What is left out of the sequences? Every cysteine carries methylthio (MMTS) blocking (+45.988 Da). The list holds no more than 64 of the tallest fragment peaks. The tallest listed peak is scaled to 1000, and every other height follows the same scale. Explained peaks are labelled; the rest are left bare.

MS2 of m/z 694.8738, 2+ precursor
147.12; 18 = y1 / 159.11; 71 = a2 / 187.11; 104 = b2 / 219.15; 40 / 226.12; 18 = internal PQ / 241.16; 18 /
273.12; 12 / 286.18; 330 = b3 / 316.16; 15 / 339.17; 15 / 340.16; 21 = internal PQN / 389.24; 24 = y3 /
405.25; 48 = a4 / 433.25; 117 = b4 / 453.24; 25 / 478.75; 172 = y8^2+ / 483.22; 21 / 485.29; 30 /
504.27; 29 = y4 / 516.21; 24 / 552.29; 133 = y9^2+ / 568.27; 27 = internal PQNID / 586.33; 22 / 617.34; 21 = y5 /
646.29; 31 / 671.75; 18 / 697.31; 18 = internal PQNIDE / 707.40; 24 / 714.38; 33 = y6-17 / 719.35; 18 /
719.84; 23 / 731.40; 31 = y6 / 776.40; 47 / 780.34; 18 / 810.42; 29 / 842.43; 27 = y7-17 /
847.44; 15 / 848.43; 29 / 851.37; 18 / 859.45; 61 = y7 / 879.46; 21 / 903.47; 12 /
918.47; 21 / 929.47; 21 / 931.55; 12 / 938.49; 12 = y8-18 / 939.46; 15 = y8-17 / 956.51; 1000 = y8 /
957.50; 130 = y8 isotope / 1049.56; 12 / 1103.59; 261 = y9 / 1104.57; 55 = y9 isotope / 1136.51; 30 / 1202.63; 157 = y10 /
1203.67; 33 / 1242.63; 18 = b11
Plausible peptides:
- SVVFPQNIDELK (99%)
Mods: none | Molecular formula: C63H101N15O20 | Calculated mass: 1387.7347 Da | Precursor mass error: -1.2 ppm | From protein: RING-type domain-containing protein (Tb11.01.4280, Q382T7) | Observed mass: 1387.733 Da | Stretches of unproven order: S1-V2, E10-L11

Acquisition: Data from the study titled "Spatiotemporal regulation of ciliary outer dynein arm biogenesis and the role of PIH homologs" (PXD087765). The analysed material came from Trypanosoma brucei. Sample conditions: genotype: PIH1D1 RNAi knockdown. The digest was prepared with trypsin. Instrument used: TripleTOF 5600.